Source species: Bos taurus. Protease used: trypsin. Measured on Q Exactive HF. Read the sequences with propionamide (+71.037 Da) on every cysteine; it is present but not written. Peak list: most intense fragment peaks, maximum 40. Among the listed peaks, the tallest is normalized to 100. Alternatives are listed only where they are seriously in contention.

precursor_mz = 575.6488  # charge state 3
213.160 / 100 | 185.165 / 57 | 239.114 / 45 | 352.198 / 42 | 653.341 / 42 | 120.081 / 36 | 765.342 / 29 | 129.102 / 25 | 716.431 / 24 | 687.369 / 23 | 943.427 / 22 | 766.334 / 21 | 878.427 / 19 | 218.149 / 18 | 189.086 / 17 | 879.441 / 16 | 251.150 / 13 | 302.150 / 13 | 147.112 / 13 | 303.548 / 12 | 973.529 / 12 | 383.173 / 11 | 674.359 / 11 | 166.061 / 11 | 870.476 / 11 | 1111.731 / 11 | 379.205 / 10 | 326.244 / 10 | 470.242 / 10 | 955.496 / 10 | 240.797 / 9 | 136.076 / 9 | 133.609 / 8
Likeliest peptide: THLPGFVEQADALKAK (0.90)
Formula: C78H125N21O23 | Theoretical neutral mass: 1723.9257 Da | Precursor error: -0.7 ppm | Matched intensity: 41% | Backbone bonds with an ion: 7 of 15 | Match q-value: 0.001 | Protein match: Peroxiredoxin-5, mitochondrial (PRDX5, Q9BGI1) | Protein positions: 108-123 | Neutral mass: 1723.925 Da | Order not fixed by the main ion series: T1-H2, P4-F6, E8-Q9, A10-K14
Explained peaks: 239.114 b_2 | 352.198 b_3 | 653.341 b_6 | 120.081 Imm-F | 129.102 y_1-H2O | 716.431 y_7 | 687.369 y_13^2+ | 218.149 y_2 | 302.150 int(PGF) | 147.112 y_1 | 973.529 y_9